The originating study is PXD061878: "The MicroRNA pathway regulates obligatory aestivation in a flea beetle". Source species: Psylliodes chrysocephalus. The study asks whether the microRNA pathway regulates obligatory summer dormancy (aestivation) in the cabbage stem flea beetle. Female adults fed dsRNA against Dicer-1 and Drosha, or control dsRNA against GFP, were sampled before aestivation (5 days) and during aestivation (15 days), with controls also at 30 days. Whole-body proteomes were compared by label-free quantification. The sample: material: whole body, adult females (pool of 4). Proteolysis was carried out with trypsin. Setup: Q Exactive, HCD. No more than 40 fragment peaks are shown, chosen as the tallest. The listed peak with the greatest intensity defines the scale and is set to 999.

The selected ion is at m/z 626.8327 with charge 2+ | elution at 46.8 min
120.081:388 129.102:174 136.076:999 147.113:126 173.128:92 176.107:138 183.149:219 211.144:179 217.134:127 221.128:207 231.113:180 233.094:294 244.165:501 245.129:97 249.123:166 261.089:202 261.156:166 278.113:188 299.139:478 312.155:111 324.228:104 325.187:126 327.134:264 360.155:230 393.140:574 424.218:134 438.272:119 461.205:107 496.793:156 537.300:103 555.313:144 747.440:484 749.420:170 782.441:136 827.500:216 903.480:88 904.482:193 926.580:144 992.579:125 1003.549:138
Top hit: YNDIPLLYNK (confidence 0.99)
Modified residues: none
Calculated mass: 1251.6499 Da
Mass error: +0.7 ppm
Cleavages seen: 7 of 9
Taxon: Psylliodes chrysocephalus
Annotated peaks: 129.102 [y(1)-H2O], 136.076 [Imm-Y], 147.113 [y(1)], 261.089 [b(2)-NH3], 261.156 [y(2)], 278.113 [b(2)], 324.228 [internal-IPL], 393.140 [b(3)], 424.218 [y(3)], 537.300 [y(4)], 747.440 [y(6)]